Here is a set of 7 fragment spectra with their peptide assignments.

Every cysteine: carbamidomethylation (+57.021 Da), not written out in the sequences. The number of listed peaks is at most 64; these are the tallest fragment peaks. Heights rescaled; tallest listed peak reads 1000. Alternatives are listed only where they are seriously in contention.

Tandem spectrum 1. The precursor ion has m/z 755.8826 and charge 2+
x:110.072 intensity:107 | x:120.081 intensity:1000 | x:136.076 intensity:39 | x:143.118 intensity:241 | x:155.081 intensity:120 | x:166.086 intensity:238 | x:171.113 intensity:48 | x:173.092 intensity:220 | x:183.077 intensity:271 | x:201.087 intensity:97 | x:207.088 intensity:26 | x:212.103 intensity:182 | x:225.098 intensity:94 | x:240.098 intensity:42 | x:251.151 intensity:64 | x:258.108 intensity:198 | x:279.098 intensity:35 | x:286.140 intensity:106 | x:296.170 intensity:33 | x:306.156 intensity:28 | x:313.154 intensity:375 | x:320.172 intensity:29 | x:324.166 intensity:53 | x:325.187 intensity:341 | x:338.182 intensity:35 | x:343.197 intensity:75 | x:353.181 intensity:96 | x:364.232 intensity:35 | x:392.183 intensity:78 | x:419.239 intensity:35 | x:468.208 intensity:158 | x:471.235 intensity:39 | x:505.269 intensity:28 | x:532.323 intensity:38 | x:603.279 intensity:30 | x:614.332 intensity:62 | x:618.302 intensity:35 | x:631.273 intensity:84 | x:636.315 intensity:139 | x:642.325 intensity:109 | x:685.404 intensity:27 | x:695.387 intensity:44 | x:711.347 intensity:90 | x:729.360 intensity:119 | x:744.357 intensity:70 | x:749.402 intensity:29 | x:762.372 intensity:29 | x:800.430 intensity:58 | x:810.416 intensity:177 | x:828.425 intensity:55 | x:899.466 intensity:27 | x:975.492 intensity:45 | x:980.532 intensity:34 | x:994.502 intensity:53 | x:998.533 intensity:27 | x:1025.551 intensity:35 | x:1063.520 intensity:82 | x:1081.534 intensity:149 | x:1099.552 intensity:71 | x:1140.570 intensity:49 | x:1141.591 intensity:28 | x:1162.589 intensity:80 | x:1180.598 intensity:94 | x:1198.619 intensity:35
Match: EAGIDYLLHSVFF (99%)
Fragment ions:
110.072: imm. H
120.081: imm. F
136.076: imm. Y
143.118: internal GI-CO
166.086: y1+
171.113: internal GI
173.092: a2+
183.077: b2-H2O+
201.087: b2+
207.088: internal HS-H2O
225.098: internal HS
240.098: b3-H2O+
251.151: internal LH
258.108: b3+
279.098: internal DY
286.140: internal GID
306.156: internal HSV-H2O
313.154: y2+
320.172: internal LHS-H2O
324.166: internal HSV
338.182: internal LHS
353.181: b4-H2O+
364.232: internal LLH
392.183: internal IDY
468.208: b5-H2O+
471.235: internal HSVF
505.269: internal IDYL
618.302: y5-H2O+
631.273: b6-H2O+
636.315: y5+
744.357: b7-H2O+
749.402: y6+
762.372: b7+
994.502: b9-H2O+
1025.551: y8+
1081.534: b10-H2O+
1099.552: b10+
1140.570: y9+
1180.598: b11-H2O+
1198.619: b11+

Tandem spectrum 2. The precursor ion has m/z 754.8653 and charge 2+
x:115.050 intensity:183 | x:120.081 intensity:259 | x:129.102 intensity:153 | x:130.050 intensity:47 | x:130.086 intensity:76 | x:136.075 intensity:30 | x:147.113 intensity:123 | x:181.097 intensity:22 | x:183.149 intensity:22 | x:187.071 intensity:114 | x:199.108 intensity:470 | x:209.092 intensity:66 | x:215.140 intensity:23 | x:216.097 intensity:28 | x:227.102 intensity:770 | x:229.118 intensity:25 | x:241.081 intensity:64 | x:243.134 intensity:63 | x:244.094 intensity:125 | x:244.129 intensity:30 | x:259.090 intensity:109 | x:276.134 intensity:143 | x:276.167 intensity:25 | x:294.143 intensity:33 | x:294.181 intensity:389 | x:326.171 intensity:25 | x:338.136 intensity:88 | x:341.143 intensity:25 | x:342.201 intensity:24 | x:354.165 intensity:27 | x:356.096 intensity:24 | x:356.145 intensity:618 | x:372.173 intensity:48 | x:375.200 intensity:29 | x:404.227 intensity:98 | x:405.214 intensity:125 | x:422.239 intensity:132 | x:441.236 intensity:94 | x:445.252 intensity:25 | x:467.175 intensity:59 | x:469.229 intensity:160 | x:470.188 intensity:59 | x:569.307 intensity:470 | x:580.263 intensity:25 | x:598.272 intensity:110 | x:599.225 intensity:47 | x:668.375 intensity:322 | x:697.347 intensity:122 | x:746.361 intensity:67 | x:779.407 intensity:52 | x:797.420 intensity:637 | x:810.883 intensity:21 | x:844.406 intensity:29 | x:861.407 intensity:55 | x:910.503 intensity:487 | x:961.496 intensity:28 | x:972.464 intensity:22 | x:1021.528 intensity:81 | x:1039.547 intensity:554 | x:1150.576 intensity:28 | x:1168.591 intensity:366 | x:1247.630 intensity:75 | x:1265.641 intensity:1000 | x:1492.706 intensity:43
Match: GGEPEEIEVFQFK (99%)
Fragment ions:
115.050: b2+
120.081: imm. F
129.102: y1-H2O+
130.086: y1-NH3+
147.113: y1+
187.071: internal GE
199.108: internal EP-CO
209.092: internal EP-H2O
215.140: internal EI-CO
216.097: a3+
227.102: internal EP
229.118: internal EV
241.081: internal EE-H2O
243.134: internal EI
244.094: b3+
259.090: internal EE
276.134: internal FQ
294.181: y2+
338.136: internal EPE-H2O
341.143: b4+
342.201: internal IEV
356.145: internal EPE
375.200: internal VFQ
404.227: y3-H2O+
405.214: y3-NH3+
422.239: y3+
469.229: internal PEEI
470.188: b5+
569.307: y4+
598.272: internal PEEIE
599.225: b6+
668.375: y5+
746.361: parent-NH3++
779.407: y6-H2O+
797.420: y6+
910.503: y7+
1021.528: y8-H2O+
1039.547: y8+
1150.576: y9-H2O+
1168.591: y9+
1247.630: y10-H2O+
1265.641: y10+

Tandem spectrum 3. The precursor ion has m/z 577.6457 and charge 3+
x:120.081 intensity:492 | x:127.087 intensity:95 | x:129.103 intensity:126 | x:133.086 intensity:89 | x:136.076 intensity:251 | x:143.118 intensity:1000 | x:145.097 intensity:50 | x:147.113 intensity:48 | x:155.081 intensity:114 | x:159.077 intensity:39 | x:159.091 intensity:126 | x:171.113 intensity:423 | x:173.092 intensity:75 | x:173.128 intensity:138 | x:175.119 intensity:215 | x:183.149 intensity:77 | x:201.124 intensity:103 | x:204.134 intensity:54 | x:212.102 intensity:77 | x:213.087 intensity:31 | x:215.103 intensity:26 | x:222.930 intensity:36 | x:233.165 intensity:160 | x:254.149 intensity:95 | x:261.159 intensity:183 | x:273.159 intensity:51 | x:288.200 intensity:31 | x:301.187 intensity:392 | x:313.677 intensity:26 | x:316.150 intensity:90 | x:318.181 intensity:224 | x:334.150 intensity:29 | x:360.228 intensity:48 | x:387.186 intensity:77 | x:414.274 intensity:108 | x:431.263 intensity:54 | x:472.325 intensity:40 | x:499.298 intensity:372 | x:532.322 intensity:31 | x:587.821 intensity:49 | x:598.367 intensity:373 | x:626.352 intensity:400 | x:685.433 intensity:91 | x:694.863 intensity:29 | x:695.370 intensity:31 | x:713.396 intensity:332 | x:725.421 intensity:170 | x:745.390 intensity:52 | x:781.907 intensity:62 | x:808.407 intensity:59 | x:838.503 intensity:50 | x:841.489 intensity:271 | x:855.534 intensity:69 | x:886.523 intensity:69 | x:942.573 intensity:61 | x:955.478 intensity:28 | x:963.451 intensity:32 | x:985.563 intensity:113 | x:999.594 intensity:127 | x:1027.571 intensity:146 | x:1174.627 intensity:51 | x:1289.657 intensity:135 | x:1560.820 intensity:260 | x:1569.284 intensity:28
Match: AVATVDFWKDVPNIR (99%)
Fragment ions:
120.081: imm. F
143.118: a2+
145.097: internal AT-CO
155.081: internal AT-H2O
159.091: imm. W
171.113: b2+
173.092: internal AT
173.128: internal TV-CO
175.119: y1+
201.124: internal TV
212.102: internal PN
215.103: internal VD
288.200: y2+
316.150: internal TVD
387.186: internal ATVD
499.298: y4+
587.821: y9++
598.367: y5+
694.863: y11++
695.370: y6-H2O+
713.396: y6+
745.390: y12++
841.489: y7+
1027.571: y8+
1174.627: y9+
1289.657: y10+
1560.820: y13+

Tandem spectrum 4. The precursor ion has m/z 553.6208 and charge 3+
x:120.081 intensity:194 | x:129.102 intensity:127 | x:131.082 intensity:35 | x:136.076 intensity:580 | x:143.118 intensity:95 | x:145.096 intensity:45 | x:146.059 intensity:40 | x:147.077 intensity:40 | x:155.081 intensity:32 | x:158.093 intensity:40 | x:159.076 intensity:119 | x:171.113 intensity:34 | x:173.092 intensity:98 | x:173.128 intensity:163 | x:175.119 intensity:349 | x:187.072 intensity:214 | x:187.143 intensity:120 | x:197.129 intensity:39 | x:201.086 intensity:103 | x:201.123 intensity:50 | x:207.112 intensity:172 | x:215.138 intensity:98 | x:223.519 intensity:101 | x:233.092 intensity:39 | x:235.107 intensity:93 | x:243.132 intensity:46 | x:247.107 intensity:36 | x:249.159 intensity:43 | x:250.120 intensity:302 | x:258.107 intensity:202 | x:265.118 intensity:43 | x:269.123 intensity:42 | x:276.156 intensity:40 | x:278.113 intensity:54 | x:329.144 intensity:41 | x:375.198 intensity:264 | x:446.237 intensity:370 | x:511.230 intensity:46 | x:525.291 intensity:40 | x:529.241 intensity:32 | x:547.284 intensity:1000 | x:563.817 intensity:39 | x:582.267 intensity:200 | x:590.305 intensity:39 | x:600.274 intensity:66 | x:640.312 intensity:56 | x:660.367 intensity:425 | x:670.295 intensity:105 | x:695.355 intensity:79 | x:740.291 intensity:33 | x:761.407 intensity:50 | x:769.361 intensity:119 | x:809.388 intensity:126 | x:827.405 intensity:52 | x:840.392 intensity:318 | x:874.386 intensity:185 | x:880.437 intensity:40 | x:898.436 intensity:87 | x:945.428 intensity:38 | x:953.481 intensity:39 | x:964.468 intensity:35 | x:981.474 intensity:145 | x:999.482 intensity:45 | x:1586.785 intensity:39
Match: EYVHALNATLTAAER (99%)
Fragment ions:
136.076: imm. Y
145.096: internal AT-CO
155.081: internal AT-H2O
158.093: y1-NH3+
173.092: internal AT
175.119: y1+
187.143: internal TL-CO
197.129: internal TL-H2O
201.086: internal AE
215.138: internal TL
265.118: a2+
375.198: y3+
446.237: y4+
511.230: b4-H2O+
529.241: b4+
547.284: y5+
582.267: b5-H2O+
600.274: b5+
660.367: y6+
695.355: b6-H2O+
761.407: y7+
809.388: b7-H2O+
827.405: b7+
880.437: b8-H2O+
898.436: b8+
981.474: b9-H2O+
999.482: b9+

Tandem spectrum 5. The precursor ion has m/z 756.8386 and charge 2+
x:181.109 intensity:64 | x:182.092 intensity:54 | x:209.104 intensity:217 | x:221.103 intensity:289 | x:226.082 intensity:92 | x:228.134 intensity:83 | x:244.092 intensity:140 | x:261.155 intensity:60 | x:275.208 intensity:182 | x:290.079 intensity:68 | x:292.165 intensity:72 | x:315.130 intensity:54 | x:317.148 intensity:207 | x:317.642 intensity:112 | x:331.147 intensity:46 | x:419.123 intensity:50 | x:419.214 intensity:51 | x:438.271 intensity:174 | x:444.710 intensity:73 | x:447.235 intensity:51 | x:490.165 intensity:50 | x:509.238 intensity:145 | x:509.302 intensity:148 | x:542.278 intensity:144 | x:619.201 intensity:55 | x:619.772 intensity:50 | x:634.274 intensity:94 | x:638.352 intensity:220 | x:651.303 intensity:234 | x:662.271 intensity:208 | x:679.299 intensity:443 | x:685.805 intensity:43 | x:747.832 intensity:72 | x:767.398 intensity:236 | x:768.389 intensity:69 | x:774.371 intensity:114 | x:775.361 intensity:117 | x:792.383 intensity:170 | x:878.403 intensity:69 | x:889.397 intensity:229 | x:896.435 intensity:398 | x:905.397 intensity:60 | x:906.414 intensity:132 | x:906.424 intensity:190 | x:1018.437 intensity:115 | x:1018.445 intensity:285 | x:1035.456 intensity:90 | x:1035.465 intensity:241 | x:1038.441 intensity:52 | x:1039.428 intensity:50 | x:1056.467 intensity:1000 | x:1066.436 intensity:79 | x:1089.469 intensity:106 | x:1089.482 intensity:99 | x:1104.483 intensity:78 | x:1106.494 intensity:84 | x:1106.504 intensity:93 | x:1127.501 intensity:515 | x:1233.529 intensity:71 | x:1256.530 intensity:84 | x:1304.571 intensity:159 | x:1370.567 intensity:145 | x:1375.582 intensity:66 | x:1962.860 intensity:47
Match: HAAEGAAAEEEWNK (90%)
Fragment ions:
181.109: a2+
209.104: b2+
261.155: y2+
447.235: y3+
679.299: y13-H2O++
747.832: parent-H2O++
905.397: y7+
1038.441: a11+
1066.436: b11+
1104.483: y10+
1233.529: y11+
1304.571: y12+

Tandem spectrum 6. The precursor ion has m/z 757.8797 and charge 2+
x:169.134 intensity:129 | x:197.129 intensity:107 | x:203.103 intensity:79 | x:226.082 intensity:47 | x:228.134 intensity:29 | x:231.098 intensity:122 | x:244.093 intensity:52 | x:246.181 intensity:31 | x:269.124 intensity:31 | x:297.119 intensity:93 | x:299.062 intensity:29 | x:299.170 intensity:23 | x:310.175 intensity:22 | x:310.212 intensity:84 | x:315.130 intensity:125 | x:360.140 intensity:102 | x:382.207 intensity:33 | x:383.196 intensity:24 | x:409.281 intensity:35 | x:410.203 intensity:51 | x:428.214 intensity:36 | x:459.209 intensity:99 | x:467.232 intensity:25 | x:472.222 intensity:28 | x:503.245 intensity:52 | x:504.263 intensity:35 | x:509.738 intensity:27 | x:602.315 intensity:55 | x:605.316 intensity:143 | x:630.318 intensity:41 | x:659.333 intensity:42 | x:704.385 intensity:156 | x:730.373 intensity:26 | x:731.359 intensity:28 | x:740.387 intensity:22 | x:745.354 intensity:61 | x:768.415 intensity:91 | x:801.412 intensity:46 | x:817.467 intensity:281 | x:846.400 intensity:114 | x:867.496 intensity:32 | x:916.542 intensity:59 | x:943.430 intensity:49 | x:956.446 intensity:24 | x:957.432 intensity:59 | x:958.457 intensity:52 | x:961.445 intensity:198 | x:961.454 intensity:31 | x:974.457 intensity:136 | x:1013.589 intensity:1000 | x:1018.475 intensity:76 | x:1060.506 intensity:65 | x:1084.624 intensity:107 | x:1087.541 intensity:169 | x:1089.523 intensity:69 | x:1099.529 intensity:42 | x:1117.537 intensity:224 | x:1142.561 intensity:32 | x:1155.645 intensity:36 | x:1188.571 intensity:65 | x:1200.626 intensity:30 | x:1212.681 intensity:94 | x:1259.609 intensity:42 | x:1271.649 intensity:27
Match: ENALLQTSNSFYK (99%)
Fragment ions:
226.082: b2-H2O+
244.093: b2+
297.119: b3-H2O+
299.170: internal NAL
310.175: y2+
315.130: b3+
410.203: b4-H2O+
428.214: b4+
745.354: y6+
846.400: y7+
956.446: y8-H2O+
957.432: y8-NH3+
974.457: y8+
1087.541: y9+
1200.626: y10+

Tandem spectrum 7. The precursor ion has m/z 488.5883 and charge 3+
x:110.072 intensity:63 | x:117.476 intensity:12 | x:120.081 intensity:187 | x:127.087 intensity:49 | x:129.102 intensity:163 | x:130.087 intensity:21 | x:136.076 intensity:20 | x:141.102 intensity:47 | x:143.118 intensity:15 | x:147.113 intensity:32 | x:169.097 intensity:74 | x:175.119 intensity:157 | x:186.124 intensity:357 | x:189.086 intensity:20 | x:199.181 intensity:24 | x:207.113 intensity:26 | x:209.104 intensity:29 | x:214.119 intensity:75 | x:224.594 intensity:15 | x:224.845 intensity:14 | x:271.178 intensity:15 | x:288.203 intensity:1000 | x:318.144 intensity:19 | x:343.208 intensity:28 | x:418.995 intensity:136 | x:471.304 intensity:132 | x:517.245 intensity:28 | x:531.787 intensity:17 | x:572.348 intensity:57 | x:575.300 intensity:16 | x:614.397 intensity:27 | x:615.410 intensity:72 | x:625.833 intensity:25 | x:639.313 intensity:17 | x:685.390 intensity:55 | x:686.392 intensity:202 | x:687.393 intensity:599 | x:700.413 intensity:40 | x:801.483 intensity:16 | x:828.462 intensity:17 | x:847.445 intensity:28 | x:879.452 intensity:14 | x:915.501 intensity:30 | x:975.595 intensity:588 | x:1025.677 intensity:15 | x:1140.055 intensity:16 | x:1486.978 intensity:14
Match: NVTSFSQQTPARK (90%)
Fragment ions:
120.081: imm. F
129.102: y1-H2O+
130.087: y1-NH3+
147.113: y1+
186.124: a2+
214.119: b2+
471.304: y4+
531.787: y9++
572.348: y5+
575.300: y10++
625.833: y11++
700.413: y6+
828.462: y7+
915.501: y8+

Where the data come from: The sample is from Verticillium dahliae JR2. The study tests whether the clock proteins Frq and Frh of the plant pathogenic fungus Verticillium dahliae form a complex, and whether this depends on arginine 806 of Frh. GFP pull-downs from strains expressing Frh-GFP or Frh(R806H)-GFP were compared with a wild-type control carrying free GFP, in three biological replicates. Digestion protease: trypsin. Run on Q Exactive HF. Note that fragments of known charge are reported as if singly charged.